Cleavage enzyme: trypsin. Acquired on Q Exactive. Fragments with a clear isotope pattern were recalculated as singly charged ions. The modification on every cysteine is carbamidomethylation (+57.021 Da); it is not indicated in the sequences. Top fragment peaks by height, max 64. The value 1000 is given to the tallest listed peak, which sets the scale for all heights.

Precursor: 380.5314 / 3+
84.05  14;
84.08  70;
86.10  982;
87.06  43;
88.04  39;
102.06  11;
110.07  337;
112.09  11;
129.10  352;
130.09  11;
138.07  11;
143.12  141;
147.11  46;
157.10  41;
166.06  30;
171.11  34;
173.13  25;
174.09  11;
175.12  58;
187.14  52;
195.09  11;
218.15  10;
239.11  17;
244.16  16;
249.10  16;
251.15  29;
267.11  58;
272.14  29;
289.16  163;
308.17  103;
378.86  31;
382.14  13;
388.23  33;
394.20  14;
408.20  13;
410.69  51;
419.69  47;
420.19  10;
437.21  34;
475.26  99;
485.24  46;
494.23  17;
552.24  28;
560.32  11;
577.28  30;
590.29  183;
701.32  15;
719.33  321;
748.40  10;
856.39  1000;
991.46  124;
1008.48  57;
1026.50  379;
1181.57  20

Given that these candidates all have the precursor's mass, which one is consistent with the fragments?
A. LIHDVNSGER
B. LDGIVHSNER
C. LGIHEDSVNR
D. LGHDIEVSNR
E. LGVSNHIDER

Result: C, LGIHEDSVNR. The number of matched b and y ions is 2 for A, 2 for B, 10 for C, 7 for D and 4 for E.

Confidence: confident
Fragment annotation: y7 856.39, imm L/I 86.10, y9 1026.50, imm H 110.07, y6 719.33, y5 590.29, y2 289.16, a2 143.12, internal GIH 308.17, y4 475.26, y1 175.12, internal HE 267.11, y9-H2O 1008.48, y7-H2O++ 419.69, y8++ 485.24, imm N 87.06, imm D 88.04, b2 171.11, internal GIHE 437.21, y3 388.23, y2-NH3 272.14, internal IH 251.15, internal HE-CO 239.11, internal HE-H2O 249.10, y6-H2O 701.32, imm E-H2O 84.05, internal HED 382.14, imm R-NH3 112.09, imm E 102.06, y7-NH3++ 420.19